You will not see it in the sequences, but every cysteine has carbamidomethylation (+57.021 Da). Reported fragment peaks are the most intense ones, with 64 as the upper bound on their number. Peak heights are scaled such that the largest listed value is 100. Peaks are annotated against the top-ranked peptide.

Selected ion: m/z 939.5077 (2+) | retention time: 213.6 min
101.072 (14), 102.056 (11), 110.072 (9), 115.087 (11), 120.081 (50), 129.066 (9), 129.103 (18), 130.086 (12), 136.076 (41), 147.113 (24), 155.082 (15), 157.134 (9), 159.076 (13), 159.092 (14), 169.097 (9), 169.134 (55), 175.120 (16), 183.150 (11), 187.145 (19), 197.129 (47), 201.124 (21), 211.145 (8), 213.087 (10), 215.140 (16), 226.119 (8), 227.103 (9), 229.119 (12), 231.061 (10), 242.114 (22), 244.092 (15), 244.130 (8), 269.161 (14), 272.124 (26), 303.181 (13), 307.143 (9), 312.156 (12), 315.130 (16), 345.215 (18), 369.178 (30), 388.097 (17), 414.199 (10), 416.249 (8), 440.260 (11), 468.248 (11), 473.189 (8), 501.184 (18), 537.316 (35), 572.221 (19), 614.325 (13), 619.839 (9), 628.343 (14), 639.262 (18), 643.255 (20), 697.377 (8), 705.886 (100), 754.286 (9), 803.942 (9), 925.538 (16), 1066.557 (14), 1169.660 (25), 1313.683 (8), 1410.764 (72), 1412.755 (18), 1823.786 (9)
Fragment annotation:
- 102.056: imm(E)
- 120.081: imm(F)
- 129.103: y1-18
- 130.086: y1-17
- 147.113: y1
- 242.114: PGS internal
- 244.130: a3
- 272.124: b3
- 345.215: y3
- 369.178: b4
- 416.249: y4
- 468.248: b5
- 619.839: y12-18^2
- 705.886: y14^2
- 803.942: y16^2
- 925.538: y9
- 1169.660: y11
- 1410.764: y14
Candidate: DGVPVPGSPFPLEAVAPTK
Probability: 0.90
Also possible: none found
Mods: none
Molecular formula: C87H136N20O26
Calculated mass: 1876.9935 Da
Error: +3.9 ppm
Bonds covered: 8 of 18
Observed mass: 1877.001 Da
Order taken from the database: D1-V3, P6-S8, P9-F10, P11-V15, P17-T18

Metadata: The sample was obtained from Homo sapiens. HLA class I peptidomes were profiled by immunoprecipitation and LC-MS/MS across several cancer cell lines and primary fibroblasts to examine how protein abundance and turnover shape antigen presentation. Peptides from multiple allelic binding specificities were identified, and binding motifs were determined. Sample conditions: material: cells; extract: HLA class I bound peptides (immunoprecipitation); fraction: SCX fraction 1. Fragmentation mode: HCD.